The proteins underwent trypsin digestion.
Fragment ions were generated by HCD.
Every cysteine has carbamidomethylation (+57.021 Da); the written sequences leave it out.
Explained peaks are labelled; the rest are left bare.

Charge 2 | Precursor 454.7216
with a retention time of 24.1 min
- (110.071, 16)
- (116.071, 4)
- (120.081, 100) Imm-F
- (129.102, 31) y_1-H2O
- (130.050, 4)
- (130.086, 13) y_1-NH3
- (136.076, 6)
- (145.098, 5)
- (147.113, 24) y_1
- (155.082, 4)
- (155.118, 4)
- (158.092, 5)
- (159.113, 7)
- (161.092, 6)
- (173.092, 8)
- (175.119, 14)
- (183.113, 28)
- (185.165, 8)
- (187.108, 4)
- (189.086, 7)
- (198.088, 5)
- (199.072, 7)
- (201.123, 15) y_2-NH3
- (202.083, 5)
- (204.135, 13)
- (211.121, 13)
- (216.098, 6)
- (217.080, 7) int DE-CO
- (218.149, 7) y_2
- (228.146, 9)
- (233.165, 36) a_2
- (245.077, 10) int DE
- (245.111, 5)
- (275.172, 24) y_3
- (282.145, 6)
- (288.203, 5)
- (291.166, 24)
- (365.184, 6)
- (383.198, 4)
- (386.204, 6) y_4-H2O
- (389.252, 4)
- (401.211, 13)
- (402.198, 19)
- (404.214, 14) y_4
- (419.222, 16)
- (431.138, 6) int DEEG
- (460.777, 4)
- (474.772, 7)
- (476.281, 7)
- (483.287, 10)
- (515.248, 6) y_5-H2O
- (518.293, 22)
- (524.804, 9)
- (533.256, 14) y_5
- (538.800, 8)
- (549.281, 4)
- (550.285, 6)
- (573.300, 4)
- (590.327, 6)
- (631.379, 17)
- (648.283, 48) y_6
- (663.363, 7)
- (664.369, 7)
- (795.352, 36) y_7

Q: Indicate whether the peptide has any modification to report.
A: No, none.

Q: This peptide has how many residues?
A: Number of residues: 8.

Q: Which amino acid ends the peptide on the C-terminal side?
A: It is lysine (K).

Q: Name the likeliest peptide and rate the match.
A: LFDEEGAK 0.99

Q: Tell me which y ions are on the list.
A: y1, y2, y3, y4, y5, y6 and y7.

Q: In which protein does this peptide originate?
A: Phosphoglycerate kinase 1 (PGK1, P00558), residues 257 to 264; it is shared, with other genes numbering 1.

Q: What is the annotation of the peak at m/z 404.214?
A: m/z 404.214 corresponds to y_4, i.e. the last 4 residues (EGAK), charge 1+.

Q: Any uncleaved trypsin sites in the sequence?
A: No missed sites.